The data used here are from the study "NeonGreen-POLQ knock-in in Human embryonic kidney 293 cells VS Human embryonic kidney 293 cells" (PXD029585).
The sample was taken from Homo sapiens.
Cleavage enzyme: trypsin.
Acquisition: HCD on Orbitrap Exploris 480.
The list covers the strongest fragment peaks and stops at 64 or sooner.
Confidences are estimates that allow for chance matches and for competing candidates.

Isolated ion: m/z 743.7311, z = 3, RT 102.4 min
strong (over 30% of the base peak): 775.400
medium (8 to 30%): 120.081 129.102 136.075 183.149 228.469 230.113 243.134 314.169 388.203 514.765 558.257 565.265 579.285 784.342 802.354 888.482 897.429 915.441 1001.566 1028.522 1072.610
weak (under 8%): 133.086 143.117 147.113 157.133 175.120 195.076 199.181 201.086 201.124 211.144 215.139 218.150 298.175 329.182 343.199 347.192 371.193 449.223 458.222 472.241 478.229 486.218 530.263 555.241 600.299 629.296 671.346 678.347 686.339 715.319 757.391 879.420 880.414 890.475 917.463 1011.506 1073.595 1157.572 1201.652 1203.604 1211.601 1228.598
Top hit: TQLEQDSIIEALLPLSMEAK
Estimated probability: 99%
Molecular formula: C97H165N23O34S | Theoretical neutral mass: 2228.1610 Da | Precursor mass error: +4.7 ppm | Explained intensity: 77% | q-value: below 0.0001 | Protein: Ras-responsive element-binding protein 1 (RREB1, Q92766) | Protein positions: 594-613 | Organism: Homo sapiens | Residues whose order the peaks leave open: T1-Q2
Explained peaks: y1 +K (147.113); y2 +A (218.150); y3 +E (347.192); y4 +M (478.229); y5 +S (565.265); y6 +L (678.347); y7 +P (775.400); y7 2+ (388.203); y8 +L (888.482); y9 +L (1001.566); y10 +A (1072.610); y11 +E (1201.652); b2 +TQ (230.113); b3 +L (343.199); b4 +E (472.241); b5 +Q (600.299); b6 +D (715.319); b7 +S (802.354); b8 +I (915.441); b9 +I (1028.522); b10 +E (1157.572); b11 +A (1228.598); y1-H2O (129.102); y2-NH3 (201.124); y3-H2O (329.182); y7-H2O (757.391); b7-H2O (784.342); b8-H2O (897.429); b9-NH3 (1011.506); internal-LP-CO (183.149); internal-EA (201.086); internal-LP (211.144); internal-LE-CO (215.139); internal-LE (243.134); internal-PLS (298.175); internal-IEA (314.169); internal-QLE (371.193); internal-LEQD (486.218); internal-PLSME (558.257); internal-PLSMEA (629.296)